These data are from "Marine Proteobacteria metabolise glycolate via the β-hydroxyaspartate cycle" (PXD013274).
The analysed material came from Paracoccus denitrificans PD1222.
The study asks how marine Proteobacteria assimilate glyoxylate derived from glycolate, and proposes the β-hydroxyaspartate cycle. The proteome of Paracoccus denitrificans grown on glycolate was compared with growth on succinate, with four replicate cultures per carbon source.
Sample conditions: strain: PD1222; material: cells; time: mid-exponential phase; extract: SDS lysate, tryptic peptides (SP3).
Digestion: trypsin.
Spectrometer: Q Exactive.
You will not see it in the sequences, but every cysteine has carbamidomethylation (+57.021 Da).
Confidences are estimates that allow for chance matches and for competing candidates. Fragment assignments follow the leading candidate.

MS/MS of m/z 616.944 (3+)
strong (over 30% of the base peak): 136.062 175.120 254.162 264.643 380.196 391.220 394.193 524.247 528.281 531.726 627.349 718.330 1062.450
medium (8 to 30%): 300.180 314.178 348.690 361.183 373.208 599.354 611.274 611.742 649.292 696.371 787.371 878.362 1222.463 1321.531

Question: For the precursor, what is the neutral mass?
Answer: Computed: 1847.810 Da. Method: (m/z − 1.00728) × 3.

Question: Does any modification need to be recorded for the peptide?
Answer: No modification to report.

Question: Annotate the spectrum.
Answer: 175.12: y1+ | 254.16: b2+ | 264.64: b4++ | 314.18: b5++ | 361.18: y3+ | 373.21: b3-H2O+ | 391.22: b3+ | 394.19: b6++ | 524.25: y4+ | 528.28: b4+ | 531.73: y9++ | 599.35: a5+ | 611.27: precursor-NH3+++ | 611.74: y10++ | 627.35: b5+ | 718.33: y6+ | 787.37: b6+ | 878.36: y7+ | 1062.45: y9+ | 1222.46: y10+ | 1321.53: y11+

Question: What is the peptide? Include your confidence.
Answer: RPHHVCPSCGHYADR
Estimated confidence: firm, 99%

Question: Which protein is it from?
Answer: Large ribosomal subunit protein bL32 (rpmF, A1B362), residues 38 to 52.

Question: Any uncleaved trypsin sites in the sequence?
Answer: No missed sites.

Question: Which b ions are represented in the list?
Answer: b2, b3, b4, b5 and b6.

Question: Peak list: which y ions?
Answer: y1, y3, y4, y6, y7, y9, y10 and y11.